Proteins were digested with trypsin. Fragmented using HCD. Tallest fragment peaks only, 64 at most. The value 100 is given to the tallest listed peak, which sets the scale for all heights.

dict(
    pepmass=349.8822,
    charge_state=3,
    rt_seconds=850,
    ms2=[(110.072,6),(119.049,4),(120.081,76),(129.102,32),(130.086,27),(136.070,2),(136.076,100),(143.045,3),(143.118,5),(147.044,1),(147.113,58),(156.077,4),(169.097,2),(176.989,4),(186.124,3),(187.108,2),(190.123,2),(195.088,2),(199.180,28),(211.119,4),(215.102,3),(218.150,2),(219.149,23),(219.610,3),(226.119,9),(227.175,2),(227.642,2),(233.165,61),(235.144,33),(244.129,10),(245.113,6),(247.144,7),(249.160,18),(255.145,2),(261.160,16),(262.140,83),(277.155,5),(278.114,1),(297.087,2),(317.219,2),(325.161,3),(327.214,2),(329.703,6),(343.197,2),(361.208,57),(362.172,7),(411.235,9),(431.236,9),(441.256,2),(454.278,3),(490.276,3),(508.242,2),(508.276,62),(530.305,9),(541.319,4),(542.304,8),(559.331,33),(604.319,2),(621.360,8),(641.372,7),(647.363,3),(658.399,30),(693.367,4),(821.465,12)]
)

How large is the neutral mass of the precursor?
1046.625 Da, where the mass equals 3 times (m/z − 1.00728).

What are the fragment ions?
{"147.11": "y(1) +K", "218.15": "y(2) +A", "559.33": "y(5) +ARN", "658.40": "y(6) +V", "329.70": "y(6)++", "821.47": "y(7) +Y", "411.24": "y(7)++", "227.18": "b(2) +II", "129.10": "y(1)-H2O", "130.09": "y(1)-NH3", "542.30": "y(5)-NH3", "641.37": "y(6)-NH3", "199.18": "a(2)", "327.21": "internal-VAR", "441.26": "internal-VARN", "490.28": "internal-YVAR", "136.08": "immonium Y"}

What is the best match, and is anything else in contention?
{"IIYVARNAK": "very strong"}

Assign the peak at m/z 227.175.
The identity of the m/z 227.175 peak is b(2): the first 2 residues (II), charge 1+.

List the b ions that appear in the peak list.
b2.

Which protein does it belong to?
Sulfotransferase 1C1 (Sult1c1, Q80VR3), residues 134 to 142 (shared; other genes: 1).

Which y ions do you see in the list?
y1, y2, y5, y6 and y7.